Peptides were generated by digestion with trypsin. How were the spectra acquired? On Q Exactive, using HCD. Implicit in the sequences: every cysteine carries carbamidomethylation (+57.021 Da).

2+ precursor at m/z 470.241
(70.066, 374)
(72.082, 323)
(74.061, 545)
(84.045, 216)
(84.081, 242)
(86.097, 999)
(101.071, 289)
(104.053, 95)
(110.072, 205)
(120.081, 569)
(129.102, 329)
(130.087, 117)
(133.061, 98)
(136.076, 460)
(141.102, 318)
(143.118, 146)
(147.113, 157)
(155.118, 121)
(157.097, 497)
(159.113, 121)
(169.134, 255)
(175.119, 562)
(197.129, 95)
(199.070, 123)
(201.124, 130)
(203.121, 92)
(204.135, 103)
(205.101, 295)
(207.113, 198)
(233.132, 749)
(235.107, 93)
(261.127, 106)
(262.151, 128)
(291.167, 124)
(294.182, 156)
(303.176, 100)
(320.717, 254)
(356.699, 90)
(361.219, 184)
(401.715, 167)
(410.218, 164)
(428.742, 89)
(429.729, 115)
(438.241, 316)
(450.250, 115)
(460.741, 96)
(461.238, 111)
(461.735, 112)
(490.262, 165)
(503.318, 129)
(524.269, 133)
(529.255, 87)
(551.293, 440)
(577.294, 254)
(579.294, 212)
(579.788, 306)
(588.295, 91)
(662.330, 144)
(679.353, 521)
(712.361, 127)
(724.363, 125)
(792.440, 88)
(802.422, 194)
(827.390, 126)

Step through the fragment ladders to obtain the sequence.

For precursor m/z 470.241 and charge 2+: neutral mass 938.467 Da.

Take water plus a proton (19.018) as the start and read the y series from the C-terminus:
y1 175.119: +156.101 = R
y2 303.176: +128.057 = Q
y3 450.250: +147.074 = F
y4 551.293: +101.043 = T
y5 679.353: +128.060 = Q
y6 792.440: +113.087 = L/I
Gap between the last y ion and the whole peptide (MH+): 147.03 = M(+15.99)

The spectrum matches M(ox)LQTFQR, whose calculated mass is 938.464 Da. Caveat: nothing in these steps tells L from I.

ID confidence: very strong
Assigned peaks: [(74.061, "T immonium"), (84.045, "Q-NH3 immonium"), (86.097, "L/I immonium"), (101.071, "Q immonium"), (104.053, "M immonium"), (120.081, "F immonium"), (175.119, "y1"), (197.129, "b2-CH4SO"), (233.132, "a2"), (261.127, "b2"), (303.176, "y2"), (438.241, "precursor-CH4SO++"), (450.250, "y3"), (461.238, "precursor-H2O++"), (461.735, "precursor-H2O++ iso1"), (551.293, "y4"), (662.330, "y5-NH3"), (679.353, "y5"), (792.440, "y6")]